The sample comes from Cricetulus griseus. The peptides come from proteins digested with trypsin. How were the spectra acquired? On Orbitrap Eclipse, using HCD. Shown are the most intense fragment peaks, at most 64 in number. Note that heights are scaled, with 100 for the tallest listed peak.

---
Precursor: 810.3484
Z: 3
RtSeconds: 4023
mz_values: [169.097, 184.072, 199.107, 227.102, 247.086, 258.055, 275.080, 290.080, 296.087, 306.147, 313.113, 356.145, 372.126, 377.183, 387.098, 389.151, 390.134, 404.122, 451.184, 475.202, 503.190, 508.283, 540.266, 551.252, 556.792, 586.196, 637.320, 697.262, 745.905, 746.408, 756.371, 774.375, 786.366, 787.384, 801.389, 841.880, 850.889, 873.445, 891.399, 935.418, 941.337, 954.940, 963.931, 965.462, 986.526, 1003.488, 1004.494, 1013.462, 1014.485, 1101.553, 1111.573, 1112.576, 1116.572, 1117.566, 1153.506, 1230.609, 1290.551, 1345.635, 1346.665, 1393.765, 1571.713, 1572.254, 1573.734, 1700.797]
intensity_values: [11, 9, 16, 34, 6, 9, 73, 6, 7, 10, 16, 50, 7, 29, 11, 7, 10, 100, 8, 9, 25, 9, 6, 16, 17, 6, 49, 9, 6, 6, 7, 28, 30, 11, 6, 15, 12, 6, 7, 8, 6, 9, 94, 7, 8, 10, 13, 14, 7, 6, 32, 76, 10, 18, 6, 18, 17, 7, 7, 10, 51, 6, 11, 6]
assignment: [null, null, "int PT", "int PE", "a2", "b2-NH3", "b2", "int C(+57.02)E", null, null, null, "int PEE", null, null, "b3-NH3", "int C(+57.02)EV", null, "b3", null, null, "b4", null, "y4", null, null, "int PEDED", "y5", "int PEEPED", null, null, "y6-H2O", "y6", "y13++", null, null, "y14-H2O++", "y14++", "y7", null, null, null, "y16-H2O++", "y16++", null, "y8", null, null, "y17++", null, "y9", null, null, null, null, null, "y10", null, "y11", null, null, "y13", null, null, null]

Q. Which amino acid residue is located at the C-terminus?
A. K, that is, lysine.

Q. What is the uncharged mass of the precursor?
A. The expression (m/z − 1.00728) × 3 evaluates to 2428.023 Da.

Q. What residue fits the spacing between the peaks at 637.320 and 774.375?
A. Gap: 137.055 | Match: histidine (H) | Residue mass: 137.059

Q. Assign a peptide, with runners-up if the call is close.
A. NC(+57.02)EVPEEPEDEDLVHPTYEK, 99%

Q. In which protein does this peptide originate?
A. Protein dopey-2 (I79_015758, G3HXN0), residues 2389 to 2408 (other genes whose proteins hold it: 2).

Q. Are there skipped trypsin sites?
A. No site was missed.

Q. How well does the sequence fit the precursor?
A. Against the calculated m/z of 810.3532, the error is -5.9 ppm.